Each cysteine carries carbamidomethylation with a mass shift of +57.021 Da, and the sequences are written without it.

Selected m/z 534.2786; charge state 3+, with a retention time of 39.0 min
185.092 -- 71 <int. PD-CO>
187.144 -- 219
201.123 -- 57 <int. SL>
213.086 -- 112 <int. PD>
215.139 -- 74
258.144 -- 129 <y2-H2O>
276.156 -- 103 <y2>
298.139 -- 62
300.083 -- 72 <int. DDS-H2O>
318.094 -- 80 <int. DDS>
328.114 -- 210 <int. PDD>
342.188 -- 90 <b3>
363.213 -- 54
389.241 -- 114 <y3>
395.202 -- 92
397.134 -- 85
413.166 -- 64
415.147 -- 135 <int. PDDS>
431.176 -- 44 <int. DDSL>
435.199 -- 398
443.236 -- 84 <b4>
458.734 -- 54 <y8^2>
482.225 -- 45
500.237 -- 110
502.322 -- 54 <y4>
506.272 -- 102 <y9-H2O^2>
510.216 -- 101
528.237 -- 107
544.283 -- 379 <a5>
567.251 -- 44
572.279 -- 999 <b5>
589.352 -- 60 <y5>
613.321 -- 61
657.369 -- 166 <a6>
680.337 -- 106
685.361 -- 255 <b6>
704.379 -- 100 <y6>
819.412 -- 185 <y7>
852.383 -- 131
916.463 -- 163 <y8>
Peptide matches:
#1 ANRTELPDDSLLEK [0.99]
Mass error: +2.2 ppm; Share of listed intensity explained: 69%; Protein: Uncharacterized protein (LMXM_14_1220, E9APW9); Protein positions: 616-629; Taxon: Leishmania mexicana; Stretches of unproven order: A1-R3, E13-K14

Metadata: The specimen is from Leishmania mexicana MHOM/GT/2001/U1103. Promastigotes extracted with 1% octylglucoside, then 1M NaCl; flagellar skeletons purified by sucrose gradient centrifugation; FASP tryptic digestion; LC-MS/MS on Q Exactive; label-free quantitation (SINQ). Sample details: strain: MHOM/GT/2001/U1103 Cas9 T7; material: flagellar skeletons (axonemes) of promastigotes; genotype: parental (Cas9 T7); extract: detergent- and salt-insoluble flagellar skeleton fraction. The peptides come from proteins digested with trypsin. Fragmentation: HCD; instrument: Q Exactive.